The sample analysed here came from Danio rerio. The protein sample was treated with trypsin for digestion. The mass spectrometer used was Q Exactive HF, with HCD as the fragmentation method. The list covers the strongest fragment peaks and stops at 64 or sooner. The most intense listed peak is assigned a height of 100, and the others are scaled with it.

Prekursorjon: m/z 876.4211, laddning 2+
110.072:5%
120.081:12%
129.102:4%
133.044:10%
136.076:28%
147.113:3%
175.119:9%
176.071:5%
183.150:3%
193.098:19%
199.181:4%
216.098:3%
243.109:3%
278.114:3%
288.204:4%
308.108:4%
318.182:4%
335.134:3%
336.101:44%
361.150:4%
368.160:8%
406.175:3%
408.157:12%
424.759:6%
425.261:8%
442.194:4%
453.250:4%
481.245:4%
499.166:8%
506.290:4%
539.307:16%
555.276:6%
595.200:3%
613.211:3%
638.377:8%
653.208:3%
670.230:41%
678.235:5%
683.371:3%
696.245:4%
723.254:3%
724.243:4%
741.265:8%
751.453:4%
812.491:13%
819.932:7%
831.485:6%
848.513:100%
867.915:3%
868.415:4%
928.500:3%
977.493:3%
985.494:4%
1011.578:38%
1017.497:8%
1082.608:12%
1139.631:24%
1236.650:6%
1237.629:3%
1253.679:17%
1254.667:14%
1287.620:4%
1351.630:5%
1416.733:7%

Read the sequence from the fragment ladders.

The precursor at m/z 876.4211, charge 2+, has a neutral mass of 1750.828 Da.

The y series goes from the C-terminus, and its starting value is water plus a proton (19.018):
y1 175.119: +156.101 = R
y2 288.204: +113.085 = L/I
y3 425.261: +137.057 = H
y4 539.307: +114.046 = N
y5 638.377: +99.070 = V
y6 751.453: +113.076 = L/I
y7 848.513: +97.060 = P
y8 1011.578: +163.065 = Y
y9 1082.608: +71.030 = A
y10 1139.631: +57.023 = G
y11 1253.679: +114.048 = N
y12 1416.733: +163.054 = Y
Remaining mass between the last y ion and MH+: 335.10 = unidentified residues

Take a proton (1.007) as the start and read the b series from the N-terminus:
b1 176.071: +175.064 = F with the terminal +27.99
b2 336.101: +160.030 = C(+57.02)
b3 499.166: +163.065 = Y
b4 613.211: +114.045 = N
b5 670.230: +57.019 = G
b6 741.265: +71.035 = A

The matching sequence is [Formyl]-FC[Carbamidomethyl]YNGAYPLVNHLR, which has a calculated mass of 1750.825 Da. Note that the steps do not separate L from I.

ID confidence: fairly high
Fragment ions: [(110.072, "immonium H"), (120.081, "immonium F"), (133.044, "immonium C(cam)"), (136.076, "immonium Y"), (175.119, "y1"), (176.071, "b1"), (243.109, "internal NGA"), (278.114, "internal YN"), (288.204, "y2"), (308.108, "a2"), (335.134, "internal YNG"), (336.101, "b2"), (406.175, "internal YNGA"), (424.759, "y7^2+"), (425.261, "y3"), (499.166, "b3"), (506.290, "y8^2+"), (539.307, "y4"), (595.200, "b4-18"), (613.211, "b4"), (638.377, "y5"), (653.208, "b5-17"), (670.230, "b5"), (723.254, "b6-18"), (724.243, "b6-17"), (741.265, "b6"), (751.453, "y6"), (831.485, "y7-17"), (848.513, "y7"), (867.915, "precursor-17^2+"), (868.415, "precursor-17^2+ isotope"), (1011.578, "y8"), (1082.608, "y9"), (1139.631, "y10"), (1236.650, "y11-17"), (1253.679, "y11"), (1416.733, "y12")]